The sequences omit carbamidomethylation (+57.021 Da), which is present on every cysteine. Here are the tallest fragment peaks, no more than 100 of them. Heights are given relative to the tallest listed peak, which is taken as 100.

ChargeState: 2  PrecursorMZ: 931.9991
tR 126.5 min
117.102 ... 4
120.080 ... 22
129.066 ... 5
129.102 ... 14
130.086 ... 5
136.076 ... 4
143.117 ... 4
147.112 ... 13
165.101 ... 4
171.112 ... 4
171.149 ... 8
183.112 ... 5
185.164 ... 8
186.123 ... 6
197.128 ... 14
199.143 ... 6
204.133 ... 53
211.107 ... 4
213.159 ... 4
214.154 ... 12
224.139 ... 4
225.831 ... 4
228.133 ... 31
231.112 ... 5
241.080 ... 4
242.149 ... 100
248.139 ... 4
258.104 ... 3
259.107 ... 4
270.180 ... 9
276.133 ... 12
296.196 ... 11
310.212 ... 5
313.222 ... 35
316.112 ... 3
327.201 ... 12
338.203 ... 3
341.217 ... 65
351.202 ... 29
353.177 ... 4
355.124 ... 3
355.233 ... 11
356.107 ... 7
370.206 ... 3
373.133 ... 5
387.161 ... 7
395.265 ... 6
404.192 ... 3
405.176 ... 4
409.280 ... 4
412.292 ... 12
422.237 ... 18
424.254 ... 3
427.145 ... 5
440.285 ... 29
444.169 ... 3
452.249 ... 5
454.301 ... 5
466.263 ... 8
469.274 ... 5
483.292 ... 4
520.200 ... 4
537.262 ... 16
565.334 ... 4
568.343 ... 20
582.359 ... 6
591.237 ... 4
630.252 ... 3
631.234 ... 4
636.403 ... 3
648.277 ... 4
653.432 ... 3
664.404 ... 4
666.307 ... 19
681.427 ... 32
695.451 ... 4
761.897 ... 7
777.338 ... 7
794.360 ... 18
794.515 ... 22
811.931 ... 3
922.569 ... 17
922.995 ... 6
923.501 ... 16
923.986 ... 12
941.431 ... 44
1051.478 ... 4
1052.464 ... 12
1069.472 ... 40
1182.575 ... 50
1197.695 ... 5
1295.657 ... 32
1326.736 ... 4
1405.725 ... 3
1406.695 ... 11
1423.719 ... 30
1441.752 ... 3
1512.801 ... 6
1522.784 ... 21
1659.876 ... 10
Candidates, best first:
  AGLVVQLLQFQEDAFGK	0.99
PTMs: none
Formula: C86H135N21O25
Intensity explained: 80%
Protein match: SWI/SNF complex subunit SMARCC1 (SMARCC1, Q92922)
Species: Homo sapiens
Precursor neutral mass: 1861.984 Da
Fragment ions: b3 at 242.149 | b4 at 341.217 | y2 at 204.133 | y10 at 1182.575 | y8 at 941.431 | a4 at 313.222 | b7 at 681.427 | y11 at 1295.657 | VQ internal at 228.133 | y12 at 1423.719 | b5 at 440.285 | y3 at 351.202 | b8 at 794.515 | imm F at 120.080 | y13 at 1522.784 | b6 at 568.343 | y6 at 666.307 | y7 at 794.360 | y4 at 422.237 | b9 at 922.569 | y5 at 537.262 | y1-H2O at 129.102 | y1 at 147.112 | QF internal at 276.133 | a3 at 214.154 | a5 at 412.292 | y9-NH3 at 1052.464 | VVQ internal at 327.201 | QLL internal at 355.233 | y12-NH3 at 1406.695 | b15 at 1659.876 | GLV internal at 270.180 | LV-CO internal at 185.164 | VV-CO internal at 171.149 | y7-NH3 at 777.338 | y13 2+ at 761.897 | b14 at 1512.801 | y2-H2O at 186.123 | precursor-H2O 2+ at 922.995 | VV internal at 199.143 | y1-NH3 at 130.086 | b11 at 1197.695 | VQLL internal at 454.301 | b2 at 129.066 | QED internal at 373.133 | GL internal at 171.112 | y9-H2O at 1051.478 | LV internal at 213.159 | FQED internal at 520.200 | b12 at 1326.736 | b7-NH3 at 664.404 | QLLQ internal at 483.292 | QF-CO internal at 248.139 | b3-H2O at 224.139 | GL-CO internal at 143.117 | FQE internal at 405.176 | QEDA internal at 444.169 | EDA internal at 316.112 | QED-H2O internal at 355.124 | a7 at 653.432 | QFQ internal at 404.192 | b13 at 1441.752

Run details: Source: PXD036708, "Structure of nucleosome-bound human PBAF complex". The biological material was derived from Homo sapiens. Recorded for this sample: strain: Expi293F; material: purified recombinant PBAF complex bound to acetylated nucleosome; treatment: DSS cross-linking with ADP-BeF3. The proteins were cleaved with trypsin. The peptide ions were fragmented by HCD; the mass spectrometer was Q Exactive.